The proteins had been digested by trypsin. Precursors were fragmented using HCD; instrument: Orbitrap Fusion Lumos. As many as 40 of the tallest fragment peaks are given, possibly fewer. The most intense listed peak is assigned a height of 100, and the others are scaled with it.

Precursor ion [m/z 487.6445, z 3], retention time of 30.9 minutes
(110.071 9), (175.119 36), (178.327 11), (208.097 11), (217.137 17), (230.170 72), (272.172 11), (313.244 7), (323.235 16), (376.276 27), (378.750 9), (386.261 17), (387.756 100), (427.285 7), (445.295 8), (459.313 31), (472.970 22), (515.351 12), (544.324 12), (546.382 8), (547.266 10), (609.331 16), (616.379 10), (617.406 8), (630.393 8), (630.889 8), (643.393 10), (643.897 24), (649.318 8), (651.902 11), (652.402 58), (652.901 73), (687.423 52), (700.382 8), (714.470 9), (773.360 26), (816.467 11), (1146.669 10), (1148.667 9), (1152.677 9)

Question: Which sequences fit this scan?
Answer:
1. TK[+229.1629]LDELK[+229.1629]R | 0.95

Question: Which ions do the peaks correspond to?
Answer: 175.119: y(1) | 323.235: y(3) 2+ | 387.756: y(4) 2+ | 459.313: b(2) | 687.423: b(4) | 816.467: b(5) | 515.351: y(2)-NH3 | 378.750: y(4)-H2O 2+ | 230.170: cleaved tag